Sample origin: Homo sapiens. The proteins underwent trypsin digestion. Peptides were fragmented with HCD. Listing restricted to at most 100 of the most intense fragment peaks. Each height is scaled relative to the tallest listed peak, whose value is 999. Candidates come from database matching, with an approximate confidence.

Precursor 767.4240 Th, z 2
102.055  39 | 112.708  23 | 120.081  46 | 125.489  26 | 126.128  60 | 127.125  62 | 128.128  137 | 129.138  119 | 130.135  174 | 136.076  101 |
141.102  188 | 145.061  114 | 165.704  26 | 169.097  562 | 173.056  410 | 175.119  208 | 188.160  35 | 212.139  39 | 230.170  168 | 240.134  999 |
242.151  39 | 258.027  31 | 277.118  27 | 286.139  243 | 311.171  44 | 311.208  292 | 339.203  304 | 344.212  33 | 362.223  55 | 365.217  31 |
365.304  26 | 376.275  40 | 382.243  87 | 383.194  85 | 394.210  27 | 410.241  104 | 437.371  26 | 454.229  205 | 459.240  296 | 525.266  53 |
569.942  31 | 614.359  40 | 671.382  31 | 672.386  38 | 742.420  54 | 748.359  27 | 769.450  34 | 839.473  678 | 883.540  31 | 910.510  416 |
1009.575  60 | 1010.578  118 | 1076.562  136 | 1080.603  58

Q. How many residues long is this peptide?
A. Length: 16 residues.

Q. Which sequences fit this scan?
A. [+43.0058]-ELPAAVAPAGPASLAR
Match confidence: confident, 99%
Alternatives: -

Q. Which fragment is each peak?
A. 240.13: int. PAA | 839.47: y9 | 910.51: y10 | 173.06: b1 | 339.20: int. PAAV | 286.14: b2 | 175.12: y1 | 454.23: b4 | 145.06: a1 | 410.24: int. PAAVA | 383.19: b3 | 1009.58: y11 | 742.42: y8 | 525.27: b5 | 614.36: y6 | 242.15: int. AAV | 102.06: E immonium | 672.39: y15-H2O++ | 671.38: y7 | 394.21: int. PAGPA

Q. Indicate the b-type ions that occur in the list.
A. b1, b2, b3, b4 and b5.

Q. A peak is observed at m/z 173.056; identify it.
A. The annotation at m/z 173.056 is b1, which stands for the first residue (E), charge 1+.